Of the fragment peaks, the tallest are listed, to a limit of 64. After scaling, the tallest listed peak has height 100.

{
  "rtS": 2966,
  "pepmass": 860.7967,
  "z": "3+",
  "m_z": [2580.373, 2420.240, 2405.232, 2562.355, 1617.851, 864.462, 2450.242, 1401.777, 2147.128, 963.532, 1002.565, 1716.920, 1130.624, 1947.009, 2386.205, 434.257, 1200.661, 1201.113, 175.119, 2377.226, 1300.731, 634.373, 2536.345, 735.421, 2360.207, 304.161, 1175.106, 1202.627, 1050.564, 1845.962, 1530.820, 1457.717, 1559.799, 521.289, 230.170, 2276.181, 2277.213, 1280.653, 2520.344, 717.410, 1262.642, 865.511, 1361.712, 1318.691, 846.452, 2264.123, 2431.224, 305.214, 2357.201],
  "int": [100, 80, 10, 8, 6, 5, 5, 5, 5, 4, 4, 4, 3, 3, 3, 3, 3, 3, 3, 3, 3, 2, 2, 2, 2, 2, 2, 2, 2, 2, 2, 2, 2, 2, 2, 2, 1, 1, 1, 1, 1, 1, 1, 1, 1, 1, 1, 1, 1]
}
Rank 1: [TMTpro]-ESLTEVSETVAQHK[TMTpro]EER
Confidence: high
Also possible: none
Modifications: a TMTpro tag on the N-terminus and a TMTpro tag on K14 | Chemical formula: C97[13C]14H184N26[15N]4O39 | Monoisotopic mass: 2579.3688 Da | Error: -0.2 ppm | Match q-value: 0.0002 | Protein: Reticulon-4 (Rtn4, Q9JK11) | Residues: 746-762 | Organism: Rattus norvegicus | Observed mass: 2579.368 Da | Order not shown by the fragments: V10-A11, K14-E15
Peak assignments:
2580.373,p
1617.851,y11
864.462,b5
1401.777,y9
2147.128,y16
963.532,b6
1002.565,y5
1716.920,y12
1130.624,y6
1947.009,y14
434.257,b1
175.119,y1
1300.731,y8
634.373,b3
735.421,b4
304.161,y2
1050.564,b7
1845.962,y13
1530.820,y10
521.289,b2
2277.213,b15
1280.653,b9
717.410,b4-H2O
1262.642,b9-H2O
865.511,y4
1361.712,b10-H2O
846.452,b5-H2O
305.214,cleaved tag

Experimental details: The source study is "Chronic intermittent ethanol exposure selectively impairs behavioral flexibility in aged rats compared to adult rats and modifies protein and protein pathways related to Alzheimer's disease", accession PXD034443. The biological source of the sample is Rattus norvegicus. Conditions of this sample: material: hippocampus; time: aged (70 weeks old at start); tmt mix: ethanol gavage and water gavage rats; fraction: 17. Digestion enzyme: trypsin. Analysis was carried out on Q Exactive HF.